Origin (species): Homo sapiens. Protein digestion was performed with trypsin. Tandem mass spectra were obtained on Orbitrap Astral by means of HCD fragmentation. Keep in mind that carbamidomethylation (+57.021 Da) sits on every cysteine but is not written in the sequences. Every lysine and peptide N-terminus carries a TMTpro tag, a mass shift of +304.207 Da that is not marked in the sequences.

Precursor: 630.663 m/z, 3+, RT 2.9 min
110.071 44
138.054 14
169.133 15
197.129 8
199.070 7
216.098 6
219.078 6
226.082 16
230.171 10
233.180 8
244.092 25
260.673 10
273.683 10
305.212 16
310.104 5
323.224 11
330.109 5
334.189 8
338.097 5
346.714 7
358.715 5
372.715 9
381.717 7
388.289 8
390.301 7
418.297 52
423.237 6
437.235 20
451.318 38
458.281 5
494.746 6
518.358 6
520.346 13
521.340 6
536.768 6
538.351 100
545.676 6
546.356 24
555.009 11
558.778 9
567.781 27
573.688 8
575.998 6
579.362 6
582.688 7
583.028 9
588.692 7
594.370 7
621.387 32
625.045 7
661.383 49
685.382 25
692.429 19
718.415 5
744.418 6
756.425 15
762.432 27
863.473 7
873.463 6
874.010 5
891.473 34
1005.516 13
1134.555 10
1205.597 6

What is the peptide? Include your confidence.
LQDTENEAM(+15.99)SK
Certainty: confident
Alternatives: -

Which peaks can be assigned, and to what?
216.098 internal QD-CO | 219.078 internal AM(+15.99) | 244.092 internal QD | 260.673 y2-H2O++ | 305.212 tag ion | 334.189 y3-H2O++ | 390.301 a1 | 418.297 b1 | 451.318 y1 | 518.358 a2 | 520.346 y2-H2O | 538.351 y2 | 546.356 b2 | 621.387 y3-CH4SO | 661.383 b3 | 685.382 y3 | 692.429 y4-CH4SO | 744.418 b4-H2O | 756.425 y4 | 762.432 b4 | 863.473 a5 | 873.463 b5-H2O | 891.473 b5 | 1005.516 b6 | 1134.555 b7 | 1205.597 b8

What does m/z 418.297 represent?
The ion at m/z 418.297 is b1, corresponding to the first residue (L), charge 1+.

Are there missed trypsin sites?
Zero missed sites.